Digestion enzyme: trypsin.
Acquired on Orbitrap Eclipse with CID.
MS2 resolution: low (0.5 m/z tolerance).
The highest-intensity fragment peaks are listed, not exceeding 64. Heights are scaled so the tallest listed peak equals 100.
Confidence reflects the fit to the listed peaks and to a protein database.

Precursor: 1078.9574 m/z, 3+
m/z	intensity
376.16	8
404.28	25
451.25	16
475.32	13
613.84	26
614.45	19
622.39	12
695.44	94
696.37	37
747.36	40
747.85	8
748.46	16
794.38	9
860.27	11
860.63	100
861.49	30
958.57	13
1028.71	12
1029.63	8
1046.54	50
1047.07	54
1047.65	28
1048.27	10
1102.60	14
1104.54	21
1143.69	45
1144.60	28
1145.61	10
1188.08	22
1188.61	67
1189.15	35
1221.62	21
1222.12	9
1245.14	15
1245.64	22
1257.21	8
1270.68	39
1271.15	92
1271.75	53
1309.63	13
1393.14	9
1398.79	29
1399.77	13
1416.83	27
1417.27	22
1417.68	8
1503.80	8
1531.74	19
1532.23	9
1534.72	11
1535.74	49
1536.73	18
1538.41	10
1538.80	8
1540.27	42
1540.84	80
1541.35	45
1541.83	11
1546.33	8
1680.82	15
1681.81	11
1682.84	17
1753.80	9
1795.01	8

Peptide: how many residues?
Its length is 21 residues.

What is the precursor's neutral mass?
The calculation (m/z − 1.00728) × 3 returns 3233.850 Da.

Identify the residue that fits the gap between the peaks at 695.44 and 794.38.
The separation is 98.94, consistent with valine (V) at residue mass 99.07.

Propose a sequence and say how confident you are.
1. [+304.2071]-VTLELPADGQLFTFGDK[+304.2071]VPFK[+304.2071] | very high, 99%

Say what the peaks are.
ion	m/z
a1	376.16
b1	404.28
y1	451.25
y5++	613.84
y3	695.44
y3 isotope	696.37
b4	747.36
y4	794.38
b5	860.63
b5 isotope	861.49
b7	1028.71
b7 isotope	1029.63
y13++	1047.07
y14++	1104.54
b8	1143.69
b8 isotope	1144.60
y16++	1188.61
b17++	1221.62
y17++	1245.14
b18++	1271.15
y18++	1309.63
b20++	1393.14
y7	1398.79
y7 isotope	1399.77

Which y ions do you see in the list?
y1, y3, y4, y5, y7, y13, y14, y16, y17 and y18.

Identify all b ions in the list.
b1, b4, b5, b7, b8, b17, b18 and b20.

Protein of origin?
Cytochrome (KY5_6931, A0A291QJP6), residues 588 to 608.

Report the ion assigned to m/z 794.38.
The ion observed at m/z 794.38 is y4. It represents the last 4 residues (VPFK), charge 1+.